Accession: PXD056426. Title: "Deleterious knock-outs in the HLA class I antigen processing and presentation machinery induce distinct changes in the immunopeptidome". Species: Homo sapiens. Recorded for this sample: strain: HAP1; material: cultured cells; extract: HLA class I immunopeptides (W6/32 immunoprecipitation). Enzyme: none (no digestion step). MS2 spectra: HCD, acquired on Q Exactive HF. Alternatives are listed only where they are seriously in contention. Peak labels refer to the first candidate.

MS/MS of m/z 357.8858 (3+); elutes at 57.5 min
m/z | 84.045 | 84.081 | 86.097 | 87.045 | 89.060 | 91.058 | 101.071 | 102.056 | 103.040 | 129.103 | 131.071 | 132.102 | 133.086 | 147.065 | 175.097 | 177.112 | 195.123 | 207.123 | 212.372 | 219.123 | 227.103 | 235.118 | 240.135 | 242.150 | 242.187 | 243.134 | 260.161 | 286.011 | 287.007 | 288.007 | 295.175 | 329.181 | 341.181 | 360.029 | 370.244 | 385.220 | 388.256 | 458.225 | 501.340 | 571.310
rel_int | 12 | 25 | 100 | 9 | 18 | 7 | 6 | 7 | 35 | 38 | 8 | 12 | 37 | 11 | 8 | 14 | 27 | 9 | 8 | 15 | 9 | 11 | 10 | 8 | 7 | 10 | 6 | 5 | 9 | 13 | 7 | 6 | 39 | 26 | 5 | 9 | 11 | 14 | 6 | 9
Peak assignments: 132.10 [y1+], 260.16 [y2+], 388.26 [y3+], 501.34 [y4+], 329.18 [b3+], 458.23 [b4+], 571.31 [b5+], 242.15 [y2-H2O+], 243.13 [y2-NH3+], 370.24 [y3-H2O+], 240.14 [b2-H2O+], 84.05 [E-H2O immonium], 84.08 [K-NH3 immonium], 86.10 [L/I immonium], 101.07 [Q immonium], 102.06 [E immonium]
First choice: KEAEIIKQL
ID confidence: 99%
Other candidates: none
Elemental formula: C48H86N12O15 | Monoisotopic mass: 1070.6336 Da | Bonds covered: 6 of 8 | Organism: Homo sapiens | Neutral mass: 1070.636 Da | Residues whose order the peaks leave open: K1-A3